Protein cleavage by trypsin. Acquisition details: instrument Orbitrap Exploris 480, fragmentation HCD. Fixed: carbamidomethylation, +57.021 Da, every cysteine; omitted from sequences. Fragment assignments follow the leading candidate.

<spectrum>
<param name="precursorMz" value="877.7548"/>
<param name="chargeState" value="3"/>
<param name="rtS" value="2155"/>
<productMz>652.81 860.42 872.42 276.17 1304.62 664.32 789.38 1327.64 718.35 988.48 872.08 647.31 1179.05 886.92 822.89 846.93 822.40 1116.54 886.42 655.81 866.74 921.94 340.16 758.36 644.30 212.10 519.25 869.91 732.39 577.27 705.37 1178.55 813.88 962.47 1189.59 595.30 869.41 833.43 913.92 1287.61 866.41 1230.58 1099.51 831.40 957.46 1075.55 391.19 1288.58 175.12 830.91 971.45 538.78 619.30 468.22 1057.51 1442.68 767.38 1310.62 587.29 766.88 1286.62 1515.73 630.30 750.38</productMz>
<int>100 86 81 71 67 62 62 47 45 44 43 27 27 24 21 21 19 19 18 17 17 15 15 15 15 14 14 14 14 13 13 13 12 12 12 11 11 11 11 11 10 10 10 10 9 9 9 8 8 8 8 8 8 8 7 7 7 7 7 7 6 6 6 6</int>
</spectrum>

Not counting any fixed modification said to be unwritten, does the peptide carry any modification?
Nope.

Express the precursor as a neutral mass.
A neutral mass of 2630.243 Da follows from (m/z − 1.00728) × 3.

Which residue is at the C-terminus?
Residue: arginine (R).

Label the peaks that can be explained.
652.81: b10++, 860.42: y8, 872.42: precursor-NH3+++ isotope, 276.17: y2, 1304.62: b10, 664.32: y12++, 789.38: y7, 1327.64: y12, 718.35: y6, 988.48: y9, 872.08: precursor-NH3+++, 647.31: y5, 1179.05: b20++ isotope, 886.92: b14++ isotope, 822.89: b13++ isotope, 822.40: b13++, 1116.54: y10, 886.42: b14++, 655.81: y12-NH3++, 921.94: b15++, 340.16: int(PNQ), 758.36: b12++, 644.30: b10-NH3++, 212.10: int(PN), 519.25: y4, 577.27: b4, 705.37: b5, 1178.55: b20++, 813.88: b13-NH3++, 962.47: b7, 1189.59: b9, 595.30: b9++, 833.43: b6, 1230.58: y11, 1099.51: y10-NH3, 957.46: b16++, 1075.55: b8, 391.19: y3, 175.12: y1, 971.45: y9-NH3, 468.22: int(PNQQ), 1442.68: y13, 1310.62: y12-NH3, 1286.62: b10-H2O, 1515.73: b12

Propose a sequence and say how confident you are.
YREQKQELNDPNQQAAAQQDTR (confidence 0.99)

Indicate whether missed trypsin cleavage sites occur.
Yes, 2: after R2 and K5.

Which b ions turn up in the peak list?
b4, b5, b6, b7, b8, b9, b10, b12, b13, b14, b15, b16 and b20.

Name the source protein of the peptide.
Protein translocase subunit SecA (secA, A0A6N2WLR3, Bacteroides intestinalis), residues 1041 to 1062.